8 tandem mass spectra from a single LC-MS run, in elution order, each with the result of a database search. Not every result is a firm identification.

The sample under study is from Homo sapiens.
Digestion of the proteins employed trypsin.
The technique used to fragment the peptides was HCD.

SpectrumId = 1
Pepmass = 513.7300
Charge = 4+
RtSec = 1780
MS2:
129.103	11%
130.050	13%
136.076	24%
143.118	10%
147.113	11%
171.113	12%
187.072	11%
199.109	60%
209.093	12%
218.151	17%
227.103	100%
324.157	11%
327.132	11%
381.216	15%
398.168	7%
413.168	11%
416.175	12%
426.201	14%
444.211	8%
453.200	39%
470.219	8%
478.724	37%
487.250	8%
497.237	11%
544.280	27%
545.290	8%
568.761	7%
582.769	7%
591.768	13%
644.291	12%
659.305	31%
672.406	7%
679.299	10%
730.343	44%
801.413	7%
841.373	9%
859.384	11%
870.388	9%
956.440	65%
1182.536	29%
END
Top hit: VAGESAEPEPEPEADYYAK
Confidence: 90%
Fragment ions:
y1	147.113
y2	218.151
y3	381.216
y4	544.280
y5	659.305
y6	730.343
y7	859.384
y8	956.440
y8^2	478.724
y10	1182.536
y10^2	591.768
b2	171.113
b5	444.211
b7	644.291
b9	870.388
y1-H2O	129.103
y7-H2O	841.373
y10-H2O^2	582.769
b5-H2O	426.201
b6-H2O	497.237
a2	143.118
int. GE	187.072
int. EP-CO	199.109
int. EP-H2O	209.093
int. EP	227.103
int. PEP	324.157
int. PEAD	413.168
int. EPEP	453.200
int. PEPEPE	679.299
Imm-Y	136.076

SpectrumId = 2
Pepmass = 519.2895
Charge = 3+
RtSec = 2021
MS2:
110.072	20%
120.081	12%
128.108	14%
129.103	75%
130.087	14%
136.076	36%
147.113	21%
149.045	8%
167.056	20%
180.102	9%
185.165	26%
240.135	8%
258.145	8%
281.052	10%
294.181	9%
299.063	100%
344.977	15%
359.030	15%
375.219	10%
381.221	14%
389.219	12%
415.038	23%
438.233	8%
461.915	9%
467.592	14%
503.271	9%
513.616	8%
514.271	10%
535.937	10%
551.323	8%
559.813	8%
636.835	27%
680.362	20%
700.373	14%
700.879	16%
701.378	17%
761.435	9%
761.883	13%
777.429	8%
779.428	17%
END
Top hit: (ac)-LKVEQHVELYQK
Confidence: 99%
Fragment ions:
y1	147.113
y3	438.233
y4	551.323
y5	680.362
y6	779.428
y10^2	636.835
y11^2	700.879
y11^3	467.592
b6	777.429
b6^2	389.219
b8^2	503.271
b9^2	559.813
y1-H2O	129.103
y1-NH3	130.087
y2-NH3	258.145
y6-H2O^2	381.221
y8-NH3^2	514.271
a1	128.108
prec-NH3^3	513.616
Imm-H	110.072
Imm-Y	136.076
y11^2 13C	701.378

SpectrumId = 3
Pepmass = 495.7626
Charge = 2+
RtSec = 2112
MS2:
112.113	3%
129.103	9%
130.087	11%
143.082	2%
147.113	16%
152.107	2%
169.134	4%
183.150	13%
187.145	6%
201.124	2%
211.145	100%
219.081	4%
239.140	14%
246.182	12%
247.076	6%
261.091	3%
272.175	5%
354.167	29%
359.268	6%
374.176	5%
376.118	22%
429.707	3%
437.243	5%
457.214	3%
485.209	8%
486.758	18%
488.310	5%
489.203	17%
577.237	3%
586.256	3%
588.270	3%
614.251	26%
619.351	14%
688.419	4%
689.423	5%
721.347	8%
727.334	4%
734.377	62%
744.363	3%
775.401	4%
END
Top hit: (ac)-TIDMELVK
Confidence: 99%
Fragment ions:
y1	147.113
y2	246.182
y3	359.268
y4	488.310
y5	619.351
y6	734.377
y1-H2O	129.103
y1-NH3	130.087
b2-H2O	239.140
b3-H2O	354.167
b4-H2O	485.209
b5-H2O	614.251
b6-H2O	727.334
prec-H2O^2	486.758
int. DM-CO	219.081
int. DM	247.076
int. ME	261.091
int. MEL	374.176
int. DME	376.118
int. IDME	489.203

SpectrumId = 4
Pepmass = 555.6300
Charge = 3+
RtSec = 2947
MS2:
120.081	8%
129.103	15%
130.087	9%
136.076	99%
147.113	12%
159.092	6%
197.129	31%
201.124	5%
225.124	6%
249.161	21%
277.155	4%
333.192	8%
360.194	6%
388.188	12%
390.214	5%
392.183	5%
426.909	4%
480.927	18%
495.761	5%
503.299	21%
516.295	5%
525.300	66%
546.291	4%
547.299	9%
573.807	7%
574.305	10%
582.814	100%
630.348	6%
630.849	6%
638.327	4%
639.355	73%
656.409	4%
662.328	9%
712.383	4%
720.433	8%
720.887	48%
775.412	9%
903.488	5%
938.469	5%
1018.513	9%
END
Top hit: (pyro)-QLYIDFRKDLGWK
Confidence: 99%
Fragment ions:
y1	147.113
y2	333.192
y3	390.214
y4	503.299
y8^2	525.300
y9^2	582.814
y10^2	639.355
y11^2	720.887
y11^3	480.927
b2	225.124
b3	388.188
y1-H2O	129.103
y1-NH3	130.087
y8-H2O^2	516.295
y9-H2O^2	573.807
y9-NH3^2	574.305
y10-H2O^2	630.348
y10-NH3^2	630.849
a2	197.129
a3	360.194
int. LY-CO	249.161
int. LY	277.155
int. YID	392.183
int. DFRK	547.299
Imm-F	120.081
Imm-Y	136.076
Imm-W	159.092

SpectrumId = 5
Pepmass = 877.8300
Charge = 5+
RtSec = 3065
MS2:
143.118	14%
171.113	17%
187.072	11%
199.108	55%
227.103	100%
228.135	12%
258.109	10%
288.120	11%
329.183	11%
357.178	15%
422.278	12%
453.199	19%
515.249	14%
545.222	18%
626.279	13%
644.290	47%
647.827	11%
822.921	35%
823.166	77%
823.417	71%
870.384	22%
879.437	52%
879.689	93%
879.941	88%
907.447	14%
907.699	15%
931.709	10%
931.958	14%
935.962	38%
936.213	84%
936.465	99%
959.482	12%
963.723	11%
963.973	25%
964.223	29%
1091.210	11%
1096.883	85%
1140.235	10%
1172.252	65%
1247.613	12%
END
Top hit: VAGESAEPEPEPEADYYAKEVTRVLMVETHNEIYDKFK at M+1
Confidence: 90%
Fragment ions:
y3	422.278
y10^2	647.827
y27^3	1096.883
y29^3	1172.252
y31^3	1247.613
b2	171.113
b3	228.135
b4	357.178
b6	515.249
b7	644.290
b9	870.384
b7-H2O	626.279
a2	143.118
a4	329.183
int. AGE	258.109
int. ESA	288.120
int. EPEP	453.199

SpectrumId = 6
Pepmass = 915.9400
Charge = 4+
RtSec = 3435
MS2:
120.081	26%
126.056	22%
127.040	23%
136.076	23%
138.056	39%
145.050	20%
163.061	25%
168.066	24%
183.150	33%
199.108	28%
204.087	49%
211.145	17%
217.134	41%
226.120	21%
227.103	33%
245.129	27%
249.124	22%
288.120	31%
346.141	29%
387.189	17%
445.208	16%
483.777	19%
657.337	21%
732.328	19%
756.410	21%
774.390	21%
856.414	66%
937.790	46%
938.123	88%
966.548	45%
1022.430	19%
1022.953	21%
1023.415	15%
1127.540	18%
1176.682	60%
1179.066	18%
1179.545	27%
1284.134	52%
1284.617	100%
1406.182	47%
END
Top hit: EFSVTDAVPFPISLIWNHDSEDTEGVHEVFSR at M+1
Confidence: 55%
Lower-ranked matches: EFSVTDAVPFPISLIWN(deam)HDSEDTEGVHEVFSR 5%
Fragment ions under the best match:
y6	774.390
y17^2	1022.430
y20^2	1179.066
y22^2	1284.134
y22^3	856.414
y24^2	1406.182
y24^3	937.790
y2-NH3	245.129
b3-H2O	346.141
b4-H2O	445.208
b7-H2O	732.328
a2	249.124
int. TDA	288.120
int. VTDA	387.189
Imm-F	120.081
y24^3 13C	938.123

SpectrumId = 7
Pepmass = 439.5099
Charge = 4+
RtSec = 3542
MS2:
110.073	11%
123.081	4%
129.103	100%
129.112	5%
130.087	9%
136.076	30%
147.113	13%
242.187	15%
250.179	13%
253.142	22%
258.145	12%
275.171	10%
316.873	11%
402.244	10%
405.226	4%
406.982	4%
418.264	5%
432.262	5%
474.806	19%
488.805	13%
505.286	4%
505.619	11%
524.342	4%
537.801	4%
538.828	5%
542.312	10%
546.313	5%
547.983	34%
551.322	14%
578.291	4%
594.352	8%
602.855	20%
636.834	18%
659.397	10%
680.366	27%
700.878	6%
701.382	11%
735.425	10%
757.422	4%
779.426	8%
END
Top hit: LKLKVEQHVELYQK
Confidence: 99%
Fragment ions:
y1	147.113
y2	275.171
y4	551.322
y5	680.366
y6	779.426
y10^2	636.834
y11^2	700.878
y12^2	757.422
y12^3	505.286
y13^3	547.983
b2	242.187
b8^2	488.805
b10^2	602.855
b10^3	402.244
b11^2	659.397
y1-H2O	129.103
y1-NH3	130.087
y2-NH3	258.145
y9-H2O^2	578.291
b10-NH3^2	594.352
Imm-H	110.073
Imm-Y	136.076

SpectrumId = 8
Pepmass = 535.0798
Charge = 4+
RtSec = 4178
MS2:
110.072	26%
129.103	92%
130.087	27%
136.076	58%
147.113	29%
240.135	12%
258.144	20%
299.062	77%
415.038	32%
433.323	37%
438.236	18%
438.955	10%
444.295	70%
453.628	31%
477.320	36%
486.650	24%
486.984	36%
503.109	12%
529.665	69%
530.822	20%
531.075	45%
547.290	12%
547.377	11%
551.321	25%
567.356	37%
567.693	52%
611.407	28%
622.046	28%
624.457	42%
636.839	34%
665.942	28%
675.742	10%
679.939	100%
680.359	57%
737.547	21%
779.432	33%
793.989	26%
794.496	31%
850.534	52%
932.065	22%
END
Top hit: LLRLKLKVEQHVELYQK
Confidence: 99%
Fragment ions:
y1	147.113
y3	438.236
y4	551.321
y5	680.359
y6	779.432
y10^2	636.839
b5	624.457
b6	737.547
b7^2	433.323
b9^2	547.377
b10^2	611.407
b11^2	679.939
b11^3	453.628
b12^3	486.650
b13^2	793.989
b13^3	529.665
b14^2	850.534
b14^3	567.356
b15^2	932.065
y1-H2O	129.103
y1-NH3	130.087
y2-NH3	258.144
prec-NH3^4	530.822
Imm-H	110.072
Imm-Y	136.076
b12^3 13C	486.984
prec-NH3^4 13C	531.075
b14^3 13C	567.693
b13^2 13C	794.496